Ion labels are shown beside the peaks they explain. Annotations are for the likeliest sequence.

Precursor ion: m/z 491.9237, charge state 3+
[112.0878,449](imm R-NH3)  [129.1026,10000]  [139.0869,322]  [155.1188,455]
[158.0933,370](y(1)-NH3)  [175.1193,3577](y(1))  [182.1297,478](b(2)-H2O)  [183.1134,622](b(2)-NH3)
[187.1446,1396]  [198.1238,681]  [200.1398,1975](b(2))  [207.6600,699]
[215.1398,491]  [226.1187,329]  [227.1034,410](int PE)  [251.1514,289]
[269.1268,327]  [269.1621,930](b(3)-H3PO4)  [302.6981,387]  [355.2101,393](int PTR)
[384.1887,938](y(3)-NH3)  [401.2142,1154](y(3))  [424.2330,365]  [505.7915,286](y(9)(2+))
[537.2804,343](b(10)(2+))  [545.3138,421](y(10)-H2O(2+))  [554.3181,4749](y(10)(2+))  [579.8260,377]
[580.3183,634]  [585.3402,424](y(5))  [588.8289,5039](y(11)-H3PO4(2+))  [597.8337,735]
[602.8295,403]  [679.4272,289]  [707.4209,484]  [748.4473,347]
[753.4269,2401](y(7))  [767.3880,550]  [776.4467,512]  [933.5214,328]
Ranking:
#1 AKS[Phospho]PTRPAALPER (confident)
PTMs: phosphorylation on S3
Molecular formula: C60H105N20O21P
Calculated monoisotopic mass: 1472.7501 Da
Precursor error: -0.5 ppm
Bond coverage: 7 of 12
Measured neutral mass: 1472.749 Da

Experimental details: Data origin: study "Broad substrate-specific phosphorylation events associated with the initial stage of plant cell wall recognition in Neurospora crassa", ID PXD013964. Species sampled: Neurospora crassa. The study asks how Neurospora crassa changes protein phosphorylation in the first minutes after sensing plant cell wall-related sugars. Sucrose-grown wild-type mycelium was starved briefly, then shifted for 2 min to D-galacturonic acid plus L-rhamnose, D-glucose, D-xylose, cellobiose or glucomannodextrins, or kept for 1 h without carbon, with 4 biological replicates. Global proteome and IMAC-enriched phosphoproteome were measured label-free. The sample: strain: FGSC 2489; genotype: wild type; medium: Vogel's salts, pre-grown on 2% sucrose; treatment: no carbon; time: 1 hour; extract: IMAC phosphopeptide enrichment. Spectra from Q Exactive.